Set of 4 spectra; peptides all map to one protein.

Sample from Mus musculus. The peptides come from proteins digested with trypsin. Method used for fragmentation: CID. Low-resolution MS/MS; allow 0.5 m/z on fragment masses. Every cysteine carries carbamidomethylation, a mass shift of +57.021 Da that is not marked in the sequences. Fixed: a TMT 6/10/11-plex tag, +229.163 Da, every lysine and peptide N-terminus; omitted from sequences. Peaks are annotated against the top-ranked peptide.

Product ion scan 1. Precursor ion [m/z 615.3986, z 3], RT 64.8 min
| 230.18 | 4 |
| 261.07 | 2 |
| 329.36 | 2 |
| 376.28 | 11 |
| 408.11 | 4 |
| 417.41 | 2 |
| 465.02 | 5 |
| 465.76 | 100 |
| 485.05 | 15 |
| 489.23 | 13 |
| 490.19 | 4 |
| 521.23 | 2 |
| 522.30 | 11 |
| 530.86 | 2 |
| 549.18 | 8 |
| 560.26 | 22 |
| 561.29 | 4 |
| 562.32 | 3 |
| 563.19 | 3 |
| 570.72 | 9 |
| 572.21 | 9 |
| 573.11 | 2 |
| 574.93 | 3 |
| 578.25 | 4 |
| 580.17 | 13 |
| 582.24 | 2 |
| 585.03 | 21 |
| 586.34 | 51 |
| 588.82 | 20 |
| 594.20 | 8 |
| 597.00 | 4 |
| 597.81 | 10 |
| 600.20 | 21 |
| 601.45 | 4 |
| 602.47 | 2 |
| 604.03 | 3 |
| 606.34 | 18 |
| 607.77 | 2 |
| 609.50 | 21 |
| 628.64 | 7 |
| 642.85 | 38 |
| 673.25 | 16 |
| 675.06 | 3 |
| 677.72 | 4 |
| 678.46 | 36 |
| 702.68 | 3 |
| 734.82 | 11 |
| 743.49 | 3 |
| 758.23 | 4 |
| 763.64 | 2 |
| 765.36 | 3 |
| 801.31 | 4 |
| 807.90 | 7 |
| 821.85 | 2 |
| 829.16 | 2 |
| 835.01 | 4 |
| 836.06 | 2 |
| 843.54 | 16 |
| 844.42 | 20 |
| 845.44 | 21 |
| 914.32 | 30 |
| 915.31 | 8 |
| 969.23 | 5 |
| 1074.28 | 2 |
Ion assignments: y1 at 376.28 | y2 at 489.23 | y3 at 560.26 | y4 at 673.25 | y5 at 801.31 | y6 at 914.32 | y8^2 at 580.17 | b3^2 at 408.11 | b4^2 at 465.76 | b5^2 at 522.30 | b6^2 at 586.34 | b7^2 at 642.85 | b8^2 at 678.46 | b9^2 at 734.82 | y8-H2O^2 at 570.72 | prec-H2O^3 at 609.50 | y2 isotope at 490.19 | y3 isotope at 561.29 | y6 isotope at 915.31
Proposed sequence: VKEDLQLALK (prob. 99%)

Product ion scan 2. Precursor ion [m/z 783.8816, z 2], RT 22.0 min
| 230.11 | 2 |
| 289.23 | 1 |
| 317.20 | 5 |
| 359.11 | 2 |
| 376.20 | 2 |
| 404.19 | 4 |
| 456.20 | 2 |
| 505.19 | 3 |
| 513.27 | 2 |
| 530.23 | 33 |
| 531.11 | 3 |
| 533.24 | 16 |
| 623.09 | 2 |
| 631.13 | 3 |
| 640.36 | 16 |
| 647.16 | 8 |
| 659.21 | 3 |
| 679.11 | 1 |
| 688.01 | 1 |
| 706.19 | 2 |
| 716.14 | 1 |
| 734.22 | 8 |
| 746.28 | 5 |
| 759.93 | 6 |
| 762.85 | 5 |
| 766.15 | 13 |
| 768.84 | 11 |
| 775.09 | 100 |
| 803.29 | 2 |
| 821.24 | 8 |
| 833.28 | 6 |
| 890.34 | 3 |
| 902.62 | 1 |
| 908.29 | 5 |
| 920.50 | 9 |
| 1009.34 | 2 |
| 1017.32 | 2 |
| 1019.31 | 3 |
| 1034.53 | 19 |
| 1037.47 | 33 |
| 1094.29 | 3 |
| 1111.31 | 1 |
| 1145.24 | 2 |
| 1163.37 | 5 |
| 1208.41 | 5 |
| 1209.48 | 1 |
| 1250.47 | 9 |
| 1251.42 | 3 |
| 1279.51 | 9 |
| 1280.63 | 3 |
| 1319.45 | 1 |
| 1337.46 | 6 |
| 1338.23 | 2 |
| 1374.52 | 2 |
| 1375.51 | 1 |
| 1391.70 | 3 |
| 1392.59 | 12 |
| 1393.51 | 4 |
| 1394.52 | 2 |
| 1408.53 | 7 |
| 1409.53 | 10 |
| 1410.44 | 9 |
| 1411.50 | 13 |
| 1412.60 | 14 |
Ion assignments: y3 at 359.11 | y5 at 530.23 | y6 at 659.21 | y7 at 746.28 | y8 at 833.28 | y9 at 920.50 | y10 at 1034.53 | y11 at 1163.37 | y12 at 1250.47 | b1 at 317.20 | b2 at 404.19 | b3 at 533.24 | b4 at 647.16 | b5 at 734.22 | b6 at 821.24 | b7 at 908.29 | b8 at 1037.47 | b9 at 1094.29 | b10 at 1208.41 | b11 at 1279.51 | b12 at 1392.59 | y4-NH3 at 456.20 | y5-NH3 at 513.27 | y10-NH3 at 1017.32 | b6-H2O at 803.29 | b7-H2O at 890.34 | b8-H2O at 1019.31 | a2 at 376.20 | a3 at 505.19 | a8 at 1009.34 | prec-H2O^2 at 775.09 | y5 isotope at 531.11 | b10 isotope at 1209.48 | y12 isotope at 1251.42 | b11 isotope at 1280.63 | b12 isotope at 1393.51
Proposed sequence: SSENSSSEGNALR (prob. 99%)

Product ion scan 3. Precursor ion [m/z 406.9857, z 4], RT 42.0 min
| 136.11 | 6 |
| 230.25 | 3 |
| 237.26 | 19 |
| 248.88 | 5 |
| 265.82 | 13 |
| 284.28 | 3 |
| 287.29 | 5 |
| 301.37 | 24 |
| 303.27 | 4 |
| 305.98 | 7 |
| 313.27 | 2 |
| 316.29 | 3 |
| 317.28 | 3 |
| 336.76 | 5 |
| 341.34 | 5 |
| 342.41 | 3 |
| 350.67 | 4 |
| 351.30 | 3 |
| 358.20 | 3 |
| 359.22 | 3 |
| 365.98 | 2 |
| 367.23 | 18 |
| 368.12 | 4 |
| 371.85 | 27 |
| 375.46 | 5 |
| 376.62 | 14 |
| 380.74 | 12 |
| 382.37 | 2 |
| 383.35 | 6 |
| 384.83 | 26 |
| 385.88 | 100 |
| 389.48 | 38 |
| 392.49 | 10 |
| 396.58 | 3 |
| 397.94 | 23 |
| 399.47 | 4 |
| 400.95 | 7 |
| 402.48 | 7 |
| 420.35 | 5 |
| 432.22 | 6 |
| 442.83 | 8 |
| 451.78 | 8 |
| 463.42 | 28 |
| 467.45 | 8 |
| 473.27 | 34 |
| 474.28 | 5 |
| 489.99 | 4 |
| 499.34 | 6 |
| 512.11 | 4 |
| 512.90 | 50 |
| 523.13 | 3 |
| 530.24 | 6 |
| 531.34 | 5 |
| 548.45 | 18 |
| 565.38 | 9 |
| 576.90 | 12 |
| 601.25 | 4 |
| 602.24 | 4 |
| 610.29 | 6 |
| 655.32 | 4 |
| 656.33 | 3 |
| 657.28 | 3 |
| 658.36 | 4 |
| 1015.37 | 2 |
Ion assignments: y2 at 473.27 | y2^2 at 237.26 | y3 at 610.29 | y6^2 at 463.42 | y7^2 at 512.90 | y8^2 at 548.45 | b1 at 367.23 | b2 at 530.24 | b2^2 at 265.82 | b3 at 601.25 | b3^2 at 301.37 | b6^2 at 451.78 | b8^2 at 576.90 | b8^3 at 384.83 | y1-NH3 at 359.22 | b6-H2O^2 at 442.83 | immonium Y at 136.11 | b1 isotope at 368.12 | y2 isotope at 474.28
Proposed sequence: HYAVDSIHPK (prob. 99%)

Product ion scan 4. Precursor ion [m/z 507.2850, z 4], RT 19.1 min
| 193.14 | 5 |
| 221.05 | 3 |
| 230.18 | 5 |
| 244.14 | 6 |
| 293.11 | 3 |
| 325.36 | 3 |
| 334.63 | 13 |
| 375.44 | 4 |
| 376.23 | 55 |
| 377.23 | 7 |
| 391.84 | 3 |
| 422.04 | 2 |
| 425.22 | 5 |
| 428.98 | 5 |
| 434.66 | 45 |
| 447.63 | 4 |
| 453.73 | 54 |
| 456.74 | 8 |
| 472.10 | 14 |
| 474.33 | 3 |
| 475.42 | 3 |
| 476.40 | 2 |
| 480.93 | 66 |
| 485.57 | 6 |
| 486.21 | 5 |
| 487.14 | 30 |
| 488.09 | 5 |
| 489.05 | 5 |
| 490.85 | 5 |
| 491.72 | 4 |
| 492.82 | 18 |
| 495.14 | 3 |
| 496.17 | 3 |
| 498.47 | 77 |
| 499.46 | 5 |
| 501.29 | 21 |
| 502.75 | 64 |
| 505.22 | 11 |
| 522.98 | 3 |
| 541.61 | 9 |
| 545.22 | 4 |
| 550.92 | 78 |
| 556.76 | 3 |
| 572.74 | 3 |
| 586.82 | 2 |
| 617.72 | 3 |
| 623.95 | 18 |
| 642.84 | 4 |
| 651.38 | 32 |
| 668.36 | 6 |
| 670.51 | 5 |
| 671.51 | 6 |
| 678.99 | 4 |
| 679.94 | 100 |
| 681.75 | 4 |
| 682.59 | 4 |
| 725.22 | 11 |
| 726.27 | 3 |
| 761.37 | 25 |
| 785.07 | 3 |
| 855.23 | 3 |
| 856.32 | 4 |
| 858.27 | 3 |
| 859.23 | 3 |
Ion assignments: y1 at 376.23 | y2 at 505.22 | y3 at 668.36 | y3^2 at 334.63 | y4 at 725.22 | y10^3 at 480.93 | b4^2 at 501.29 | b7^2 at 651.38 | b7^3 at 434.66 | b8^2 at 679.94 | b8^3 at 453.73 | b9^2 at 761.37 | b10^3 at 550.92 | y2-H2O at 487.14 | prec-H2O^4 at 502.75 | y1 isotope at 377.23 | y2-H2O isotope at 488.09 | y4 isotope at 726.27
Proposed sequence: KREENGEGYEK (prob. 99%)

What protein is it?
Guanine nucleotide exchange factor DBS (Mcf2l, Q64096).

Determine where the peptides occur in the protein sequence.
VKEDLQLALK (281-290), HYAVDSIHPK (423-432), SSENSSSEGNALR (588-600), KREENGEGYEK (875-885).

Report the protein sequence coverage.
That is 44 of 1149 residues, so 4%.